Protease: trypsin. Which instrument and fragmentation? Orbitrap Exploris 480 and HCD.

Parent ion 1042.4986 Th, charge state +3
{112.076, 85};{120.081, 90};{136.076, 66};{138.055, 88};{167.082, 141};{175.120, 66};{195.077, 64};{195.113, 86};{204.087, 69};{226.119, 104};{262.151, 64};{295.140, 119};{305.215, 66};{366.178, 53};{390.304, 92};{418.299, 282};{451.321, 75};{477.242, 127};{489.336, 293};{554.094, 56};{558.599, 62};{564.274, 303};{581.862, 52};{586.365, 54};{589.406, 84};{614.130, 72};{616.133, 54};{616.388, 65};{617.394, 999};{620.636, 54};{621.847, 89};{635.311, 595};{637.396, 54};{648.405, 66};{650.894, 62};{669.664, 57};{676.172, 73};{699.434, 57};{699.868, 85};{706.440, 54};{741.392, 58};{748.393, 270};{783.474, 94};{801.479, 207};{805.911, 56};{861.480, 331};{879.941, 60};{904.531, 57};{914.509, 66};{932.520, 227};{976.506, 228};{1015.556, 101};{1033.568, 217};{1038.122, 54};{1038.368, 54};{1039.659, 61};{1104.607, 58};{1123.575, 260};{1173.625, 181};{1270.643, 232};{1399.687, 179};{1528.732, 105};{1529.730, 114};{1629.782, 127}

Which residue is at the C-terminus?
The residue is arginine (R).

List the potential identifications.
(tmtpro)-IAQPSMTAS(ph)PQTEEFFDLIASSQSR
Posterior probability: 99%

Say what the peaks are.
imm(F) = 120.08, y1 = 175.12, int. QP = 226.12, y2 = 262.15, whole tag = 305.22, a1 = 390.30, b1 = 418.30, y4 = 477.24, b2 = 489.34, y5 = 564.27, b3 = 617.39, y6 = 635.31, y7 = 748.39, b5-H2O = 783.47, b5 = 801.48, y8 = 861.48, a6 = 904.53, b6-H2O = 914.51, b6 = 932.52, y9 = 976.51, b7-H2O = 1015.56, b7 = 1033.57, b8 = 1104.61, y10 = 1123.58, b9-H3PO4 = 1173.63, y11 = 1270.64, y12 = 1399.69, y13 = 1528.73, y13+i = 1529.73, y14 = 1629.78

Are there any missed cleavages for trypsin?
None were missed.

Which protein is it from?
G-protein-signaling modulator 1 (GPSM1, Q86YR5), residues 537 to 561.